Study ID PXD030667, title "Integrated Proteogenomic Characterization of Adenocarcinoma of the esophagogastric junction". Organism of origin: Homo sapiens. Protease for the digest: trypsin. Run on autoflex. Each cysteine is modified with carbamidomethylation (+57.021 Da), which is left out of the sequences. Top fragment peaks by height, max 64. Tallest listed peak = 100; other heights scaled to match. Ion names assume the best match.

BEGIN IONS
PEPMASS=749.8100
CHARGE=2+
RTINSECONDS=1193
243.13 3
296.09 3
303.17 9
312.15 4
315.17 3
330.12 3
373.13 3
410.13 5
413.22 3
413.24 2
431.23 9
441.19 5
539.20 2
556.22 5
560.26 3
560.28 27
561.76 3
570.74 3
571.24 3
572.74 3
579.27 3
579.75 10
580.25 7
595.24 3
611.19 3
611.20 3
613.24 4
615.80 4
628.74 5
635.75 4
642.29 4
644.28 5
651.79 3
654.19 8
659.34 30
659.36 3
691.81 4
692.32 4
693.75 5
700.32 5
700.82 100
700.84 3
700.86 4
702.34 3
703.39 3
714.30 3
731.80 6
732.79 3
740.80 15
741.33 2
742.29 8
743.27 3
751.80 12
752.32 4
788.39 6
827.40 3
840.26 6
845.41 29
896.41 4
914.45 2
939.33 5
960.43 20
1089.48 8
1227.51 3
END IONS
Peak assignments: 303.17 y2 +QR | 431.23 y3 +Q | 560.28 y4 +E | 659.34 y5 +V | 788.39 y6 +E | 845.41 y7 +G | 960.43 y8 +D | 1089.48 y9 +E | 628.74 y10^2 +S[Phospho] | 243.13 b2 +LE | 410.13 b3 +S[Phospho] | 654.19 b5 +ED | 840.26 b7 +GE | 939.33 b8 +V | 827.40 y7-H2O | 579.75 y10-H3PO4^2 | 644.28 y11-H3PO4^2 | 312.15 b3-H3PO4 | 441.19 b4-H3PO4 | 556.22 b5-H3PO4 | 613.24 b6-H3PO4 | 742.29 b7-H3PO4 | 700.82 prec-H3PO4^2 | 740.80 prec-H2O^2
Best match: LES[Phospho]EDGEVEQQR (0.99)
Mods: phosphorylation on S3 | Chemical formula: C56H92N17O29P | Monoisotopic mass: 1497.5984 Da | Mass error: +4.7 ppm | Matched intensity: 70% | Bond coverage: 9 of 11 | Protein: Polycomb protein SUZ12 (SUZ12, Q15022) | Location: 544-555 | Residues whose order the peaks leave open: L1-E2, Q11-R12